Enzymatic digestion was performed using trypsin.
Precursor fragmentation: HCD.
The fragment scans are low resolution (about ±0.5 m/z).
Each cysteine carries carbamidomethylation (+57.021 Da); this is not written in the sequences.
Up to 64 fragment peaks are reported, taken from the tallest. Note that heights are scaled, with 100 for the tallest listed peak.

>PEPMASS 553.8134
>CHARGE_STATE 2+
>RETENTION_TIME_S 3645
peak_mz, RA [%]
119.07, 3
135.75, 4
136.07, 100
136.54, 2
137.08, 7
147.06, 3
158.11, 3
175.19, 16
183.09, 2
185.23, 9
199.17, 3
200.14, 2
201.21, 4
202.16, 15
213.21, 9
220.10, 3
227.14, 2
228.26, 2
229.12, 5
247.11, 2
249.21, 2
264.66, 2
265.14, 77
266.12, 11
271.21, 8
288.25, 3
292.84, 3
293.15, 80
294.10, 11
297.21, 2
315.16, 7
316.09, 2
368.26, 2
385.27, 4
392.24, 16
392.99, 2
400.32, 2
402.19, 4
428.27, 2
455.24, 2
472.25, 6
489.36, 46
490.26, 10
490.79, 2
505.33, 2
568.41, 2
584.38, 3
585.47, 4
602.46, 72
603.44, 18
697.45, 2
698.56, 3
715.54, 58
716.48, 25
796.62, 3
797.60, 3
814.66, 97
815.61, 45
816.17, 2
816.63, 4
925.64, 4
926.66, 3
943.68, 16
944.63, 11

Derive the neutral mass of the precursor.
Neutral mass: 1105.612 Da; formula: (m/z − 1.00728) × 2.

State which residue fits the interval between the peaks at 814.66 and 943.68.
It works out to 129.02, which fits glutamate (E) (residue mass 129.04).

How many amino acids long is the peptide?
Length: 9 residues.

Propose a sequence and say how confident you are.
YEVLISNLR (99%)

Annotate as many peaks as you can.
y(1)-NH3+	158.11
y(1)+	175.19
a(2)+	265.14
y(2)-NH3+	271.21
y(2)+	288.25
b(2)+	293.15
y(3)-NH3+	385.27
b(3)+	392.24
y(3)+	402.19
y(4)+	489.36
y(4)+ isotope	490.26
b(4)+	505.33
y(5)-H2O+	584.38
y(5)-NH3+	585.47
y(5)+	602.46
y(5)+ isotope	603.44
y(6)-NH3+	698.56
y(6)+	715.54
y(6)+ isotope	716.48
y(7)-H2O+	796.62
y(7)-NH3+	797.60
y(7)+	814.66
y(7)+ isotope	815.61
y(8)-H2O+	925.64
y(8)+	943.68
y(8)+ isotope	944.63

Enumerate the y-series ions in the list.
y1, y2, y3, y4, y5, y6, y7 and y8.

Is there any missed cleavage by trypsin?
None present.